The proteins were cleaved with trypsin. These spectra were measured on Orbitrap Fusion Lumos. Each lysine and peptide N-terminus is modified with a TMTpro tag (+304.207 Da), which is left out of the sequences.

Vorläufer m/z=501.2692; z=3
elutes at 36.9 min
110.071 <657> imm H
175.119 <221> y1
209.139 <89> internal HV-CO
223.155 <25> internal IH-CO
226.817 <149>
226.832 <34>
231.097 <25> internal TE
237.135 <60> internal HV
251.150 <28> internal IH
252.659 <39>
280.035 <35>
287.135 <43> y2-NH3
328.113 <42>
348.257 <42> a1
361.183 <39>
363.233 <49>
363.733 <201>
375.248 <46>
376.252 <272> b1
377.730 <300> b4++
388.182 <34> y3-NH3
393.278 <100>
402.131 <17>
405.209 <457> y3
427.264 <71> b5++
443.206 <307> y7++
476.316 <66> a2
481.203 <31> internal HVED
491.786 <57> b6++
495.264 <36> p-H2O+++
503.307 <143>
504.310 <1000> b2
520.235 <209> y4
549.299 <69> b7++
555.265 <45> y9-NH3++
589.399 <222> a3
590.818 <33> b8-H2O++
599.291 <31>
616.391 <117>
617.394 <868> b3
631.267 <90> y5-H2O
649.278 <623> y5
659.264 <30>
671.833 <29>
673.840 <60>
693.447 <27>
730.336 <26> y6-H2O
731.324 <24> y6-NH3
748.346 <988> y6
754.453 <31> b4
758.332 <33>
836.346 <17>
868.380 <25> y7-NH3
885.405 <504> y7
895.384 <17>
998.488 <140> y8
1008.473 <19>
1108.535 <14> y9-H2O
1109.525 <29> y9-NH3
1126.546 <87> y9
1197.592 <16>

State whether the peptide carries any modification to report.
Modifications to report: none.

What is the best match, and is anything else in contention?
AQIHVEDTER (99%)

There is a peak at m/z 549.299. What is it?
m/z 549.299 is due to b7++, that is, the first 7 residues (AQIHVED), charge 2+.

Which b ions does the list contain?
b1, b2, b3, b4, b5, b6 and b7.

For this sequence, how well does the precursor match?
Theoretical m/z = 501.2692, thus error = 0.0 ppm.